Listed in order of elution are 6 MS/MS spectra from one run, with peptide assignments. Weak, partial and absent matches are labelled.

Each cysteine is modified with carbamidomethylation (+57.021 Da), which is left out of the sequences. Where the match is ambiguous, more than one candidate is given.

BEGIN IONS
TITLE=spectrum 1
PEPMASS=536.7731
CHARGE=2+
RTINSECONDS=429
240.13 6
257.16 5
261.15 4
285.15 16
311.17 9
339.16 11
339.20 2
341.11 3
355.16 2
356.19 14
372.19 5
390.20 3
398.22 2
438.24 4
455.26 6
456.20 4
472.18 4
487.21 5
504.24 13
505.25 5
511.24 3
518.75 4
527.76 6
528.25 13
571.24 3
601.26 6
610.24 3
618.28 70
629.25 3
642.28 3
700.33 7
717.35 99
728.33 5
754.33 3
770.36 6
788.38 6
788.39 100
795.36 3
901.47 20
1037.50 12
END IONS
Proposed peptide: none found

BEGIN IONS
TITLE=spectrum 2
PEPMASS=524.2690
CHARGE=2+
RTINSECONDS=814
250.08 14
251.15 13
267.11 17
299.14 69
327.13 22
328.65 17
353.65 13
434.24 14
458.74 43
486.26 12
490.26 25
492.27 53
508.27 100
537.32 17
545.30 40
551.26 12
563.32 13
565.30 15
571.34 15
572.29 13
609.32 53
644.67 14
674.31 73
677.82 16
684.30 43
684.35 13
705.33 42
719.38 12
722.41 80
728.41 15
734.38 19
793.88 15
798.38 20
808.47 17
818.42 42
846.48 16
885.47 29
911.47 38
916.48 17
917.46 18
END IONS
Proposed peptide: no confident match

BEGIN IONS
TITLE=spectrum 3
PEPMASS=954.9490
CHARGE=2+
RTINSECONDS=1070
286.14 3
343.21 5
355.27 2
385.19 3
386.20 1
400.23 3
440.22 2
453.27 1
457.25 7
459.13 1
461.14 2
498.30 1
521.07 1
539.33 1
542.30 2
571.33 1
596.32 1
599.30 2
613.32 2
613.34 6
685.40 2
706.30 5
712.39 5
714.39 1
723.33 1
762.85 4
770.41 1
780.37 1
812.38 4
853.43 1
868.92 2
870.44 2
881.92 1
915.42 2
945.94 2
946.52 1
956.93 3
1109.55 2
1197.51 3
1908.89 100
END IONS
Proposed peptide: no peptide assigned

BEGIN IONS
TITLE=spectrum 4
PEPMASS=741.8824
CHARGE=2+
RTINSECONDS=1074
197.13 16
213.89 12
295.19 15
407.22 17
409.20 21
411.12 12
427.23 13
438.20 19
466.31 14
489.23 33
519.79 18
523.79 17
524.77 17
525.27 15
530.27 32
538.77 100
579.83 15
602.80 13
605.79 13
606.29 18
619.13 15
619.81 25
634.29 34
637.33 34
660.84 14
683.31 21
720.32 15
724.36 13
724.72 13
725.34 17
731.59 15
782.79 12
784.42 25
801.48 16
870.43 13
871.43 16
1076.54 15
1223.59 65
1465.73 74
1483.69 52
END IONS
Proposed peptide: unknown

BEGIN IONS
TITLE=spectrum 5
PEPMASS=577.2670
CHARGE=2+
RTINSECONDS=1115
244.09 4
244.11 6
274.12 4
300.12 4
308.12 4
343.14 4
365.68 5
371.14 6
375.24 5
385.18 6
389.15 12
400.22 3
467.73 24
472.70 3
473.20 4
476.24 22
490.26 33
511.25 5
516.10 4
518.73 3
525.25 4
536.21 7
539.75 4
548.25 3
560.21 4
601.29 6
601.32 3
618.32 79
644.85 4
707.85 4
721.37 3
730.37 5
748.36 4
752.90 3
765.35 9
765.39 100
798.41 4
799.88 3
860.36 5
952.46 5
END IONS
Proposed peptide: not identified

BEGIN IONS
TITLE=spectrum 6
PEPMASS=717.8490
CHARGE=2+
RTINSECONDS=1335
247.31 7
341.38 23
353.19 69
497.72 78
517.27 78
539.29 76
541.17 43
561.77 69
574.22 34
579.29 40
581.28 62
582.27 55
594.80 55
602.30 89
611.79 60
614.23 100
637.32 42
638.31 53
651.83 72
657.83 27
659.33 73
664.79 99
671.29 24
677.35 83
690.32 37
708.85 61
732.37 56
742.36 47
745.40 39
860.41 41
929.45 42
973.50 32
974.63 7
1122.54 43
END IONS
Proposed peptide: none found

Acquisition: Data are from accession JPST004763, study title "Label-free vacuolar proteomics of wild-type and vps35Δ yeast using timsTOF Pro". The sample under study is from Saccharomyces cerevisiae. Vacuoles were isolated from wild-type and vps35 deletion Saccharomyces cerevisiae grown to stationary phase and analysed by label-free proteomics. The aim was to identify retromer cargoes that accumulate in vacuoles when the retromer subunit Vps35 is missing. Isolated vacuoles digested with the iST kit; label-free DDA-PASEF on a timsTOF Pro; searched against UniProt yeast with PEAKS Studio X at 1% FDR. Sample details: strain: BY4741; material: isolated vacuoles; genotype: wild type; time: stationary phase. Protease for the digest: trypsin. MS instrument: timsTOF Pro.